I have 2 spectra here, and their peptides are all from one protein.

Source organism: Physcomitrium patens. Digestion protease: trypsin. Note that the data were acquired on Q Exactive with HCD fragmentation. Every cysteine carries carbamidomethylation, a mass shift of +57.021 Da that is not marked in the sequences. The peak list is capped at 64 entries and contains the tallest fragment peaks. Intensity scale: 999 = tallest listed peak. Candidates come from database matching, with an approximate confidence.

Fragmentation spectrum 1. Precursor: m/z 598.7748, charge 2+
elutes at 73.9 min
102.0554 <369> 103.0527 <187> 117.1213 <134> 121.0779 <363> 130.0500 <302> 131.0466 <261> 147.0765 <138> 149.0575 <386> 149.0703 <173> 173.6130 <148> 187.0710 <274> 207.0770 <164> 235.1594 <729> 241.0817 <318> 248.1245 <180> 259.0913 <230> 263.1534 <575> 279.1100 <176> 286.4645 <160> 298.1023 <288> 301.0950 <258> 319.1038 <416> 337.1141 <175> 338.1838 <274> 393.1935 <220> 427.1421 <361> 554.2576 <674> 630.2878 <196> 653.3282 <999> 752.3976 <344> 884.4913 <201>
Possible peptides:
#1 EGEEVVSEYR (firm)
Matched peaks:
* 102.0554 = a1
* 187.0710 = b2
* 298.1023 = b3-H2O
* 338.1838 = y2
* 554.2576 = y4
* 653.3282 = y5
* 752.3976 = y6

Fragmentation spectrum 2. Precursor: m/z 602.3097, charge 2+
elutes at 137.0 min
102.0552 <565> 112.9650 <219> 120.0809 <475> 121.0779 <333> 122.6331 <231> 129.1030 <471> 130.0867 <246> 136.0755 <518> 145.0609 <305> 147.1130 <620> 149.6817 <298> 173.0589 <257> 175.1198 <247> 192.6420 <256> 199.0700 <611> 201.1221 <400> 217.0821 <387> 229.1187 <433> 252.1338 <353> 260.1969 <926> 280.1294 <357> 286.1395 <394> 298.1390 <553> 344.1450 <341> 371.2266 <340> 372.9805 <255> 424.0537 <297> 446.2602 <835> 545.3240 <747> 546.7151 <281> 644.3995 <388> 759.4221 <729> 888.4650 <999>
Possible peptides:
#1 ESVEDVVADIK (firm)
Matched peaks:
* 102.0552 = a1
* 129.1030 = y1-H2O
* 130.0867 = y1-NH3
* 147.1130 = y1
* 199.0700 = b2-H2O
* 201.1221 = internal-VE-CO
* 217.0821 = b2
* 229.1187 = internal-VE
* 260.1969 = y2
* 286.1395 = internal-VAD
* 298.1390 = b3-H2O
* 344.1450 = internal-VED
* 446.2602 = y4
* 545.3240 = y5
* 644.3995 = y6
* 759.4221 = y7
* 888.4650 = y8

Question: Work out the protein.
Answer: Uncharacterized protein (LOC112273415, A0A7I4C2T0).